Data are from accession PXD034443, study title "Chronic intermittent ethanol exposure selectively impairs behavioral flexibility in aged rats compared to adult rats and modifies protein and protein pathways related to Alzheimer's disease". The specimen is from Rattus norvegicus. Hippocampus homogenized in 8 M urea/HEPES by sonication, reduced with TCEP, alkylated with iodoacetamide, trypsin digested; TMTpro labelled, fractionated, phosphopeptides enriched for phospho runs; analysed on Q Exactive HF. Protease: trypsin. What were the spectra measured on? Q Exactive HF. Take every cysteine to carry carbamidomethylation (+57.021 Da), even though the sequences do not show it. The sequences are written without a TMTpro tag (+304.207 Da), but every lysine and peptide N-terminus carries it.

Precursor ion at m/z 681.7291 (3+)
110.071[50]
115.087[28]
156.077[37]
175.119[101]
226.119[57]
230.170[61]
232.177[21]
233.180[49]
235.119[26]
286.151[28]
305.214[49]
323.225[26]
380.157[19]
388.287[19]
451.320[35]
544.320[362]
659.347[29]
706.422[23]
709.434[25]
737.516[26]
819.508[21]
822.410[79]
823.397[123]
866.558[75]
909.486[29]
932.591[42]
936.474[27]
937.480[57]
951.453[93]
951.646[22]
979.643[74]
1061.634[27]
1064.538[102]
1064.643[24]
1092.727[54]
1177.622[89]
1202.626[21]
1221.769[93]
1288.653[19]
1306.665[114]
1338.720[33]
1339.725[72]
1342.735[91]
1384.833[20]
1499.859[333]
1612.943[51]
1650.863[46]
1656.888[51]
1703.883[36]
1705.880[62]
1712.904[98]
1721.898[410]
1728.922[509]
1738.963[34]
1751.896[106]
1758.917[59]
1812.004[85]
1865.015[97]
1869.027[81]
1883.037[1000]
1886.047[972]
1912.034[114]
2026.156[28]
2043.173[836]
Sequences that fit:
#1 KELLEYDLQQR (0.99)
Modified residues: only the fixed ones; Elemental formula: C79[13C]14H153N19[15N]4O27; Calculated mass: 2042.1657 Da; Precursor mass error: -0.1 ppm; Bond coverage: 9 of 10; Protein: E3 ubiquitin-protein ligase UBR4 (Ubr4, Q2TL32); Location: 3837-3847; Organism: Rattus norvegicus; Precursor neutral mass: 2042.165 Da; Residues whose order the peaks leave open: none
Peak labels: 175.119: y1, 286.151: y2-17, 305.214: whole tag, 544.320: y4, 659.347: y5, 737.516: b1, 822.410: y6, 866.558: b2, 951.453: y7, 951.646: a3, 979.643: b3, 1064.538: y8, 1092.727: b4, 1177.622: y9, 1221.769: b5, 1288.653: y10-18, 1306.665: y10, 1384.833: b6, 1499.859: b7, 1612.943: b8, 2043.173: p